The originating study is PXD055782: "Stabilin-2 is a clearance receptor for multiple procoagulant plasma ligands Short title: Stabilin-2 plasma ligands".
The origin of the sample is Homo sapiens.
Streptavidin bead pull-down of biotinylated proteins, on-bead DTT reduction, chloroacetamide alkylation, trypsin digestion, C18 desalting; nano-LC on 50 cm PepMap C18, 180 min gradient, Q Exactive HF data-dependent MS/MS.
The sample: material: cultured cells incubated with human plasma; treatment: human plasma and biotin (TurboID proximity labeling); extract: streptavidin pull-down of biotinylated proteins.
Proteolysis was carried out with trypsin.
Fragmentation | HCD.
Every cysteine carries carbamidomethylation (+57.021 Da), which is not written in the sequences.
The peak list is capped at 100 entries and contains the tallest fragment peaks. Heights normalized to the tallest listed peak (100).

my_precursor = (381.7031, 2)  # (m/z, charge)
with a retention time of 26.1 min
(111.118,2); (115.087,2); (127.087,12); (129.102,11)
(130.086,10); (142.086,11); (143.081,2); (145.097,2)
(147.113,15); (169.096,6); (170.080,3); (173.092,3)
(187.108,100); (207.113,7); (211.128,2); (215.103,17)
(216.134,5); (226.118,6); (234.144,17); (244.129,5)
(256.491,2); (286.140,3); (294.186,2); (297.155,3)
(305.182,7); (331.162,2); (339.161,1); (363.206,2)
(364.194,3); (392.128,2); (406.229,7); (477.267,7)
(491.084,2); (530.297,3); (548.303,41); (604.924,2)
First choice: DVAATASK, probability 0.99
Modifications: none; Molecular formula: C31H55N9O13; Theoretical neutral mass: 761.3919 Da; Bonds covered: 6 of 7; Organism: Homo sapiens; Residues the ladder does not order: D1-V2
Fragment assignments: 147.11 y1, 234.14 y2, 305.18 y3, 406.23 y4, 477.27 y5, 548.30 y6, 215.10 b2, 286.14 b3, 129.10 y1-H2O, 130.09 y1-NH3, 216.13 y2-H2O, 530.30 y6-H2O, 187.11 a2, 115.09 internal-AA-CO, 143.08 internal-AA, 145.10 internal-AT-CO, 173.09 internal-AT, 226.12 internal-AAT-H2O, 244.13 internal-AAT, 331.16 internal-ATAS